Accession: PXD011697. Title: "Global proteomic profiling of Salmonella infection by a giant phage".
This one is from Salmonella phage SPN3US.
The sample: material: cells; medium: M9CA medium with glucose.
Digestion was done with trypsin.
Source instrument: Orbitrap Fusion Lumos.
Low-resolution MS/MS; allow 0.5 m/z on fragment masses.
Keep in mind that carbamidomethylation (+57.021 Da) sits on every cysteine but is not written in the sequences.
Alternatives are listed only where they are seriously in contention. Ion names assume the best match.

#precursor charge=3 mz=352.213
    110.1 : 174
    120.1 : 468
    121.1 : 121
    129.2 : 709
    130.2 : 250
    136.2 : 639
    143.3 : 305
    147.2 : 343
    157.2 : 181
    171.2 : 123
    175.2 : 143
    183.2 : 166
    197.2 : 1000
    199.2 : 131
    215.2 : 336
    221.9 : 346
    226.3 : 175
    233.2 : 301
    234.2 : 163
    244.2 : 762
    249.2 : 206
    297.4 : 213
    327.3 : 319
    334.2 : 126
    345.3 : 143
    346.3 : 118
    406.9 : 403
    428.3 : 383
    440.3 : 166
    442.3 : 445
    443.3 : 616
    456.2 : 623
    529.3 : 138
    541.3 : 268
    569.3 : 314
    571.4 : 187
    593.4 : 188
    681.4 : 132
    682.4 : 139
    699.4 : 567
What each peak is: y1 +K = 147.2, y2 +P = 244.2, y4 +RE = 529.3, y6 +GL = 699.4, b6 = 682.4, y1-H2O = 129.2, y2-H2O = 226.3, a2 = 215.2
Peptide: EILGLREPK (prob. 99%)
Modified residues: none | Formula: C47H83N13O14 | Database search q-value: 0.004 | Order not shown by the fragments: E1-L3, G4-L5